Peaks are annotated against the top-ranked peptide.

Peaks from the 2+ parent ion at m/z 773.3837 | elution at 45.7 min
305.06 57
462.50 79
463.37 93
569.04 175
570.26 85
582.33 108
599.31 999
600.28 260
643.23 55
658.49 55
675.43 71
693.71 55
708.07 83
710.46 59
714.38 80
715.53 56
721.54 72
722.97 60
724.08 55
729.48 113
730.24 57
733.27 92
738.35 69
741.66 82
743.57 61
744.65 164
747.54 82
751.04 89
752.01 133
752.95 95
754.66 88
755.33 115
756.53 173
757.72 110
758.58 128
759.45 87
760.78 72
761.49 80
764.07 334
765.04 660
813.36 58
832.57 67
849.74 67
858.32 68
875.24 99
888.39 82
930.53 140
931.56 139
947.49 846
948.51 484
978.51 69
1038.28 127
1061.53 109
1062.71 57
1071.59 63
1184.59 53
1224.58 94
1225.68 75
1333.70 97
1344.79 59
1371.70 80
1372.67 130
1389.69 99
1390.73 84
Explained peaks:
| m/z | ion |
|---|---|
| 599.31 | y4 |
| 714.38 | y5 +D |
| 813.36 | y6 +V |
| 1389.69 | y11 |
| 733.27 | b6 |
| 832.57 | b7 +V |
| 947.49 | b8 +D |
| 1061.53 | b9 +N |
| 1224.58 | b10 +Y |
| 1371.70 | b11 +F |
| 582.33 | y4-NH3 |
| 1071.59 | y8-NH3 |
| 1372.67 | y11-NH3 |
| 930.53 | b8-NH3 |
| 764.07 | prec-H2O++ |
| 600.28 | y4 iso1 |
| 948.51 | b8 iso1 |
| 1062.71 | b9 iso1 |
| 1225.68 | b10 iso1 |
| 1390.73 | y11 iso1 |
ID: RGPFFQVDNYFR [secure]
PTMs: none; Calculated mass: 1544.7524 Da; Intensity explained: 49%; Protein: Uncharacterized protein (Tb09.160.4750, Q38ET1); Position in protein: 170-181; Measured neutral mass: 1544.753 Da

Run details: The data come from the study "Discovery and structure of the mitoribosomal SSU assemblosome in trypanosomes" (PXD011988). Sample source (organism): Trypanosoma brucei brucei TREU927. Sample details: strain: TREU927; material: affinity-purified mitoribosomal small subunit assembly intermediate. Proteolysis: trypsin. The spectra were recorded on LTQ Orbitrap Elite. Fragment m/z values are accurate only to about 0.5.